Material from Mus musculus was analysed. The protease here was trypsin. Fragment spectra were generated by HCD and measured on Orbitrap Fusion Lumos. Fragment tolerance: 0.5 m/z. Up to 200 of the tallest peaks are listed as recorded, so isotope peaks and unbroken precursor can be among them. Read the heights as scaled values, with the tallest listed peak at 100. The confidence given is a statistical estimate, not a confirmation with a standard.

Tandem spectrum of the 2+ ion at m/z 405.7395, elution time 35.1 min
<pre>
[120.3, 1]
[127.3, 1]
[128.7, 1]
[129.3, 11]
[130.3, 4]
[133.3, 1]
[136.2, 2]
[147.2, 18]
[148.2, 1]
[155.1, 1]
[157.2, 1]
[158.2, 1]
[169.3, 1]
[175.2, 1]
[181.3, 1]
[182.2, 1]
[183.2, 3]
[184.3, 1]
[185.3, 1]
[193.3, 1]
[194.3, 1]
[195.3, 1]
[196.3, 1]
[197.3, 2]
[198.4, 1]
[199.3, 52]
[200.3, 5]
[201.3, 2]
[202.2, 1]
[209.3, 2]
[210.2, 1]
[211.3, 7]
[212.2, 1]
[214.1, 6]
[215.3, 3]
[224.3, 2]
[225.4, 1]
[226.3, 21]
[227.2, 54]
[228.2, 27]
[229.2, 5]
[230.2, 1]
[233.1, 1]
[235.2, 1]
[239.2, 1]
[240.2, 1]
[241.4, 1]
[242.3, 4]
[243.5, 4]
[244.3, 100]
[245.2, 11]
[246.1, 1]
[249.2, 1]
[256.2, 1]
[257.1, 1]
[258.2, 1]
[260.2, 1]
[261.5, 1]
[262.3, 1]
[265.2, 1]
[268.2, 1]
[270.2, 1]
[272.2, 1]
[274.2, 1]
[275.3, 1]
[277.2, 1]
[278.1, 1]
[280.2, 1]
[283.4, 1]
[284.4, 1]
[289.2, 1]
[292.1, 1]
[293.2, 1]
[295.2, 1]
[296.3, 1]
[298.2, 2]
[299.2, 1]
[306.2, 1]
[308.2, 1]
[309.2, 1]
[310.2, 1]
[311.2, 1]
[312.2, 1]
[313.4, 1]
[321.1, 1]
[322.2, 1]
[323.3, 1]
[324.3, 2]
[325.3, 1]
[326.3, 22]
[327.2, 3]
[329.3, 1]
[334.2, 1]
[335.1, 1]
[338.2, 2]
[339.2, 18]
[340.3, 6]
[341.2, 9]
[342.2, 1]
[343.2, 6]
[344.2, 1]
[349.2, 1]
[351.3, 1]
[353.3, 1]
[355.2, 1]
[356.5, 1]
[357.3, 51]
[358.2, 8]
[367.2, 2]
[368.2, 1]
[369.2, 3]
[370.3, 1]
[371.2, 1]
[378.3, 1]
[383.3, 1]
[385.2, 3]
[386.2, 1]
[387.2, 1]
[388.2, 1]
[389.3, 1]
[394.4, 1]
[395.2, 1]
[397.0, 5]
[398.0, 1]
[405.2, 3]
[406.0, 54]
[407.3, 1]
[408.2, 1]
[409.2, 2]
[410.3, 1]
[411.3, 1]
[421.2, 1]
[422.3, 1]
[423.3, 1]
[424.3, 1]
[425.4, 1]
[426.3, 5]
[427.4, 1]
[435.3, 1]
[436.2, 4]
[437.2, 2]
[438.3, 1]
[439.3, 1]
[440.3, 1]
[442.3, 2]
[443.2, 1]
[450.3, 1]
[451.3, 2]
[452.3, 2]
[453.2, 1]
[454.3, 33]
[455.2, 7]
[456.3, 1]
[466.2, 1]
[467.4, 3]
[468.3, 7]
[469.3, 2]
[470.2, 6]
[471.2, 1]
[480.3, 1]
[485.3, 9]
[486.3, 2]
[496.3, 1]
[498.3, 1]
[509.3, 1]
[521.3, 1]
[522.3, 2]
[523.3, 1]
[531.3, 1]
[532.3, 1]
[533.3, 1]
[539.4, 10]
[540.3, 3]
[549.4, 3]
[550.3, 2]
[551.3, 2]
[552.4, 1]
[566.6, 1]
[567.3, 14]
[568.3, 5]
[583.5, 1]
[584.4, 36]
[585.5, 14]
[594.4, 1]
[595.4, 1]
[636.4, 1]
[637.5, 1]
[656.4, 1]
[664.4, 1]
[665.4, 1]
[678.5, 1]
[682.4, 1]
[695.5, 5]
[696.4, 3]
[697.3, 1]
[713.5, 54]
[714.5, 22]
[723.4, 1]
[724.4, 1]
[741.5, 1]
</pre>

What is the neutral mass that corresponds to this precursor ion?
First m/z − 1.00728, then × 2: 809.464 Da.

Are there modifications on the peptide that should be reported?
No modifications to list.

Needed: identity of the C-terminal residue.
K (lysine).

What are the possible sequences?
PEVQLPK
ID confidence: 0.99
Also possible: none

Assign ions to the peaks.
{"147.2": "y1", "244.3": "y2", "357.3": "y3", "485.3": "y4", "584.4": "y5", "713.5": "y6", "227.2": "b2", "326.3": "b3", "454.3": "b4", "567.3": "b5", "226.3": "y2-H2O", "339.2": "y3-H2O", "467.4": "y4-H2O", "468.3": "y4-NH3", "695.5": "y6-H2O", "436.2": "b4-H2O", "549.4": "b5-H2O", "199.3": "a2", "298.2": "a3", "426.3": "a4", "539.4": "a5", "358.2": "y3 M+1", "455.2": "b4 M+1", "469.3": "y4-NH3 M+1", "486.3": "y4 M+1", "568.3": "b5 M+1", "585.5": "y5 M+1", "714.5": "y6 M+1"}

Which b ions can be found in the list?
b2, b3, b4 and b5.